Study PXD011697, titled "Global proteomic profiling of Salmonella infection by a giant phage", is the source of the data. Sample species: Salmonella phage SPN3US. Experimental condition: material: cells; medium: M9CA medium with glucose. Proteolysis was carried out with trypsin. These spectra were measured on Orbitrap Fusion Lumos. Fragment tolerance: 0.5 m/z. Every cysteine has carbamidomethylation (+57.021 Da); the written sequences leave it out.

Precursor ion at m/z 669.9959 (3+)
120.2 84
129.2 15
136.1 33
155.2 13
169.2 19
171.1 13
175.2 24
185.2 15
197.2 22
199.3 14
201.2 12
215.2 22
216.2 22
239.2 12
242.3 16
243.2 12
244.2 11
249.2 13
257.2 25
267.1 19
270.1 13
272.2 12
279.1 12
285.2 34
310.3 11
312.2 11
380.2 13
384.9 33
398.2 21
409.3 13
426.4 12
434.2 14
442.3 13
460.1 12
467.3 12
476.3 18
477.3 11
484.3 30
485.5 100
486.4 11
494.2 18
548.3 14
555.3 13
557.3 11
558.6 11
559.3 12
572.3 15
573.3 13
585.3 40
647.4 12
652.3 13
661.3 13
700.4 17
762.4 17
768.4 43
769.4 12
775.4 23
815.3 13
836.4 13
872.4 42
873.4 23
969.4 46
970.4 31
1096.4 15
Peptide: LQAIMDMDVGAM[Oxidation]MTVIPR
Confidence: low
Runners-up: LQAIMDMDVGAMM[Oxidation]TVIPR - low; LQAIMDM[Oxidation]DVGAMMTVIPR - very low
Positional isomers that this scan does not fully resolve.
Fragment assignments for the leading candidate:
175.2  y1
242.3  b2
272.2  y2
285.2  a3
384.9  y3
409.3  b4-NH3
426.4  b4
467.3  y4-NH3
484.3  y4
557.3  b5
585.3  y5